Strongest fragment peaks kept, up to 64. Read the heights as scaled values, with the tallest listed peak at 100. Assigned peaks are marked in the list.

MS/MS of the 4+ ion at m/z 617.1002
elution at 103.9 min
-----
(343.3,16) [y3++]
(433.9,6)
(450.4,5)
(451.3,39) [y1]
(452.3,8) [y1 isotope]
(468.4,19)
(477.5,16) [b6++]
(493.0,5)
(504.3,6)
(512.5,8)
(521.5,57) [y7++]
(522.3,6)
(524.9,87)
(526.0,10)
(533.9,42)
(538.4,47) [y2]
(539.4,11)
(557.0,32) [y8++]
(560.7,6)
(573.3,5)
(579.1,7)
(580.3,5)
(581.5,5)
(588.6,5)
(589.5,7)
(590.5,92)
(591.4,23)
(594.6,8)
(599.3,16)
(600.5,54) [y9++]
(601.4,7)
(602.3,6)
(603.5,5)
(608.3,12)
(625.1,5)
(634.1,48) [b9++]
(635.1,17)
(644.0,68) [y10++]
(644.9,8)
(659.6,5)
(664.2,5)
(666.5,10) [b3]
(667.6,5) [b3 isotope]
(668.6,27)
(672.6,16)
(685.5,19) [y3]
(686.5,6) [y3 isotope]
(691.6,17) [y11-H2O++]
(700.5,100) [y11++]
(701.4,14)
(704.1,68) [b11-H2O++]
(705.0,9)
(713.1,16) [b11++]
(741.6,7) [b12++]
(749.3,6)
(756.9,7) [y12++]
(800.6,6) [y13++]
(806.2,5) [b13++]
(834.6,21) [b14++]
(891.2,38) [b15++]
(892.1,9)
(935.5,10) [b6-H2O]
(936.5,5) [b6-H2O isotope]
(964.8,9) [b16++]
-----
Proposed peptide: (tmtpro)-VYVAESLISSAGEGLFSK(tmtpro) [0.99]
Mods: a TMTpro tag on the N-terminus and a TMTpro tag on K18
Formula: C100[13C]14H183N21[15N]4O34
Monoisotopic mass: 2464.3710 Da
Mass error: +0.3 ppm
Share of listed intensity explained: 58%
Precursor neutral mass: 2464.372 Da
Order taken from the database: V1-V3, A4-E5

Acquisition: In terms of species, the sample is from Homo sapiens. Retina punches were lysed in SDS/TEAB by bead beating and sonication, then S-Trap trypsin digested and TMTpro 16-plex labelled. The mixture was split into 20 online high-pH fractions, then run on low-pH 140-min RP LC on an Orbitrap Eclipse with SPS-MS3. Experimental condition: material: retina (macular punch inferior to fovea); mixed in multiplex: post-mortem interval 12 h and 18 h, 7 donors; fraction: high pH fraction 33% acetonitrile. Proteins were cut into peptides with trypsin. How were the spectra acquired? On Orbitrap Eclipse, using CID. Fragment tolerance: 0.5 m/z.